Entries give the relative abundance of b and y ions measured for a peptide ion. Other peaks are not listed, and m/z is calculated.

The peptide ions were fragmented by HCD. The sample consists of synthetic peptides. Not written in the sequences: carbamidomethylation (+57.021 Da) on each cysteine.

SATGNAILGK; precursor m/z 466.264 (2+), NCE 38
147.113, 25 "y1"; 159.076, 82 "b2"; 204.134, 98 "y2"; 260.124, 6 "b3"; 308.195, 1 "y6^2"; 317.218, 100 "y3"; 430.302, 29 "y4"; 501.340, 21 "y5"; 502.226, 3 "b6"; 615.382, 16 "y6"
672.404, 38 "y7"; 773.452, 24 "y8"; 844.489, 1 "y9"

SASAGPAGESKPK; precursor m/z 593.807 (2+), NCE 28
147.113, 3 "y1"; 159.076, 26 "b2"; 244.166, 26 "y2"; 246.108, 19 "b3"; 317.146, 7 "b4"; 372.261, 3 "y3"; 374.167, 16 "b5"; 407.227, 26 "y8^2"; 435.738, 41 "y9^2"; 459.293, 10 "y4"
471.256, 35 "y10^2"; 514.772, 100 "y11^2"; 542.257, 3 "b7"; 550.291, 12 "y12^2"; 588.335, 3 "y5"; 645.357, 18 "y6"; 716.394, 7 "y7"; 728.321, 5 "b9"; 813.446, 81 "y8"; 815.353, 3 "b10"
870.468, 73 "y9"; 941.505, 22 "y10"; 943.448, 9 "b11"; 1028.537, 21 "y11"

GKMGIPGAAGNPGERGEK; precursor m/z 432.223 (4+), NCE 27
147.113, 4 "y1"; 186.124, 6 "b2"; 245.143, 1 "y4^2"; 292.665, 4 "b6^2"; 317.164, 1 "b3"; 321.176, 1 "b7^2"; 356.694, 3 "b8^2"; 374.186, 6 "b4"; 386.701, 30 "y7^2"; 413.874, 100 "y13^3"
443.723, 6 "y8^2"; 472.233, 21 "y9^2"; 487.270, 26 "b5"; 489.278, 3 "y4"; 507.752, 31 "y10^2"; 543.270, 22 "y11^2"; 571.781, 65 "y12^2"; 618.321, 2 "y5"; 620.307, 25 "y13^2"; 641.344, 8 "b7"
675.342, 4 "y6"; 712.381, 5 "b8"; 772.395, 31 "y7"; 886.438, 2 "y8"; 943.459, 4 "y9"; 1014.496, 2 "y10"

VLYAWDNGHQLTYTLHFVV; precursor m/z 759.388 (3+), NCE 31
118.086, 2 "y1"; 213.160, 100 "b2"; 251.145, 8 "y4^2"; 364.223, 3 "y3"; 376.223, 27 "b3"; 447.260, 9 "b4"; 501.282, 33 "y4"; 614.366, 6 "y5"; 715.414, 6 "y6"; 764.899, 7 "y13^2"
822.412, 11 "y14^2"; 878.477, 9 "y7"; 915.452, 19 "y15^2"; 950.971, 19 "y16^2"; 979.525, 11 "y8"; 1030.505, 4 "b17^2"; 1032.502, 22 "y17^2"; 1089.044, 4 "y18^2"; 1092.609, 10 "y9"; 1220.667, 8 "y10"
1357.726, 5 "y11"; 1414.748, 4 "y12"

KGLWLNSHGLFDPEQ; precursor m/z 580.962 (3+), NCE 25
147.076, 59 "y1"; 186.124, 1 "b2"; 276.119, 1 "y2"; 299.208, 1 "b3"; 373.172, 5 "y3"; 468.756, 1 "b8^2"; 485.287, 1 "b4"; 488.199, 1 "y4"; 497.267, 2 "b9^2"; 553.809, 4 "b10^2"
598.371, 1 "b5"; 627.343, 7 "b11^2"; 684.857, 78 "b12^2"; 733.383, 15 "b13^2"; 797.904, 100 "b14^2"; 799.446, 1 "b7"; 936.505, 1 "b8"; 993.526, 1 "b9"; 1106.611, 1 "b10"; 1253.679, 1 "b11"
1368.706, 1 "b12"

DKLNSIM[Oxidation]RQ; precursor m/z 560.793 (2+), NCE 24
147.076, 16 "y1"; 244.129, 96 "b2"; 303.178, 21 "y2"; 357.213, 65 "b3"; 439.232, 8 "y7^2"; 450.213, 26 "y3"; 471.256, 20 "b4"; 487.758, 61 "b8^2"; 503.279, 100 "y8^2"; 558.288, 7 "b5"
563.297, 18 "y4"; 650.329, 39 "y5"; 671.372, 7 "b6"; 764.372, 75 "y6"; 818.408, 5 "b7"; 877.456, 71 "y7"; 974.509, 6 "b8"